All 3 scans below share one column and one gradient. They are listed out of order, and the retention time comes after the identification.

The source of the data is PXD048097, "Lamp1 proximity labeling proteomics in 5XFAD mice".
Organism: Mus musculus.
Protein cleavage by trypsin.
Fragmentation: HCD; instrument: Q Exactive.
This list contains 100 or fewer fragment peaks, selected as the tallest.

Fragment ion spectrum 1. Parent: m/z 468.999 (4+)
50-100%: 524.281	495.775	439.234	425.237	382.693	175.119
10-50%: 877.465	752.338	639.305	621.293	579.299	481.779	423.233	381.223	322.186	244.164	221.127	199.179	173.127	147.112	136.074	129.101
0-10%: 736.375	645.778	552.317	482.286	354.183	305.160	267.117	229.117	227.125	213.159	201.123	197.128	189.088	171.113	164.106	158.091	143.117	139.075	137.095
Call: AVRN[Deamidated]HQGLLLMDTTFR (confidence 0.90)
Peak annotations: y1 175.119, y2 322.186, y3 423.233, y4 524.281, y5 639.305, b2 171.113, b5 579.299, b6^2 354.183, b7^2 382.693, b8 877.465, b8^2 439.234, b9^2 495.775, b10^2 552.317, y1-NH3 158.091, y2-NH3 305.160, y5-H2O 621.293, y6-H2O 752.338, a2 143.117
Elution time: 111.3 minutes

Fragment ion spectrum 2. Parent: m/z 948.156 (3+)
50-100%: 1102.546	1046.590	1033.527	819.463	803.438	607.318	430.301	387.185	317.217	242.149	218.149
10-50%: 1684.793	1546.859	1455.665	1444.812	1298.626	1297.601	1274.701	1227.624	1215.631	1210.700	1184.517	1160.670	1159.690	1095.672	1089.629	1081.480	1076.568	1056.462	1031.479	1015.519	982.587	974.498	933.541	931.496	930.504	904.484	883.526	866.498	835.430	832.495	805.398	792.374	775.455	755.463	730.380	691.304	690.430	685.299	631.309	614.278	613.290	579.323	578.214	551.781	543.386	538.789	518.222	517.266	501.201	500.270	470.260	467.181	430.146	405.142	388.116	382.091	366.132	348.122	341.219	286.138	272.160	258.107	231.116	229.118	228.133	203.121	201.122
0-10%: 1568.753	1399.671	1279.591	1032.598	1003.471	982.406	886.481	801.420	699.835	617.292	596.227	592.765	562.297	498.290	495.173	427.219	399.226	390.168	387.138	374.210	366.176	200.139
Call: LQVEHPVTEC[Trioxidation]ITGLDLVQEM[Oxidation]ILVAK (confidence 0.90)
Peak annotations: y2 218.149, y3 317.217, y4 430.301, y5 543.386, y6 690.430, y7 819.463, y9 1046.590, y11 1274.701, y13 1444.812, b2 242.149, b3 341.219, b4 470.260, b5 607.318, b7 803.438, b8 904.484, b9 1033.527, b9^2 517.266, b10 1184.517, b10^2 592.765, b11 1297.601, b12^2 699.835, b13 1455.665, b14 1568.753, y2-H2O 200.139, y2-NH3 201.122, y7-CH4SO 755.463, y8-CH4SO 883.526, y8-NH3 930.504, y9-CH4SO 982.587, y10-CH4SO 1095.672, y11-CH4SO 1210.700, b8-H2O 886.481, b9-H2O 1015.519, b11-H2O 1279.591, a5 579.323, internal QV 228.133, internal VE 229.118, internal QE 258.107, internal ITG 272.160, internal GLD 286.138, internal C[Trioxidation]IT-H2O 348.122, internal C[Trioxidation]IT 366.132, internal VEH 366.176, internal M[Oxidation]IL 374.210, internal TEC[Trioxidation] 382.091, internal TGLD 387.185, internal EM[Oxidation]I 390.168, internal QEM[Oxidation] 405.142, internal PVTE 427.219, internal TEC[Trioxidation]I 495.173, internal PVTEC[Trioxidation] 578.214
Elution time: 156.1 minutes

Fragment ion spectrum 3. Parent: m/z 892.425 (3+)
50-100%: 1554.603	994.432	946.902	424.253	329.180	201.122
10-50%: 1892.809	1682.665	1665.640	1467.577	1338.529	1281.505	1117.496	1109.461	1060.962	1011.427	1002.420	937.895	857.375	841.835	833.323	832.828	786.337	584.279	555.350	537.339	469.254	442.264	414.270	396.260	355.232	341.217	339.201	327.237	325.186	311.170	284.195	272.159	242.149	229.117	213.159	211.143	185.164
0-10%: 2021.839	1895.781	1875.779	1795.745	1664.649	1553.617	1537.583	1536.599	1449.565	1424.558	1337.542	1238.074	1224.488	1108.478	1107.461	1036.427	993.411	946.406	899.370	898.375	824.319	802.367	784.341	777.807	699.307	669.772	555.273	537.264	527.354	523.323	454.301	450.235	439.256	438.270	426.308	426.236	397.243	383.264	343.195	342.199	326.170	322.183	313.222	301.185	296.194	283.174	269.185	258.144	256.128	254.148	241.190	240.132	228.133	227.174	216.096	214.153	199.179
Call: TVAGIIVEPIQSEGGDN[Deamidated]HASDDFFR (confidence 0.98)
Peak annotations: y2 322.183, y3 469.254, y4 584.279, y5 699.307, y6 786.337, y7 857.375, y8 994.432, y9 1109.461, y10 1224.488, y11 1281.505, y12 1338.529, y12^2 669.772, y13 1467.577, y14 1554.603, y14^2 777.807, y15 1682.665, y15^2 841.835, y16 1795.745, y16^2 898.375, y17 1892.809, y17^2 946.902, y18 2021.839, y18^2 1011.427, y19^2 1060.962, y20^2 1117.496, y23^2 1238.074, b2 201.122, b3 272.159, b4 329.180, b5 442.264, b6 555.350, y13-H2O 1449.565, y14-H2O 1536.599, y14-NH3 1537.583, y15-H2O 1664.649, y15-NH3 1665.640, y15-H2O^2 832.828, y15-NH3^2 833.323, y17-NH3 1875.779, y17-H2O^2 937.895, y18-H2O^2 1002.420, b3-H2O 254.148, b4-H2O 311.170, b5-H2O 424.253, b6-H2O 537.339, a4 301.185, a5 414.270, a6 527.354, internal IV-CO 185.164, internal II-CO 199.179, internal PI 211.143, internal IV 213.159, internal IQ-CO 214.153, internal QS 216.096, internal II 227.174, internal VAG 228.133, internal VE 229.117, internal IQ 242.149, internal GII 284.195, internal VEP 326.170, internal PIQ 339.201, internal VAGI 341.217, internal IVE 342.199, internal AGII 355.232, internal GIIV 383.264, internal PIQS 426.236, internal IVEP 439.256, internal PIQSE 555.273
Elution time: 134.5 minutes